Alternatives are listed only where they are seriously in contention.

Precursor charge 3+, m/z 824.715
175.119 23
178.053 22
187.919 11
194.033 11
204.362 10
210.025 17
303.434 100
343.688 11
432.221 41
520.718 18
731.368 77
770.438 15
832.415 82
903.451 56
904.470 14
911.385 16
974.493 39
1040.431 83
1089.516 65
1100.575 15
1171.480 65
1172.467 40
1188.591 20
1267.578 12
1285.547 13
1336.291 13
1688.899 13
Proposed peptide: SAHANTDDVEMLVDAATGIEGAER 90%
Formula: C100H162N30O41S | Calculated mass: 2471.1234 Da | Bond coverage: 11 of 23 | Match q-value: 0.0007 | Species: Drosophila virilis
Fragment matches: 175.12 = y1; 432.22 = y4; 520.72 = b10(2+); 731.37 = y7; 832.42 = y8; 903.45 = y9; 911.39 = b9; 974.49 = y10; 1040.43 = b10; 1089.52 = y11; 1171.48 = b11; 1188.59 = y12

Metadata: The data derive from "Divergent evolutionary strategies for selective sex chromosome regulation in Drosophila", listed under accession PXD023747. Organism of origin: Drosophila virilis. Conditions of this sample: treatment: FLAG pull-down of MSL2vir-FLAG; extract: anti-FLAG affinity purification, on-bead tryptic digest. Proteins were cut into peptides with trypsin. Note that the data were acquired on Q Exactive HF with HCD fragmentation.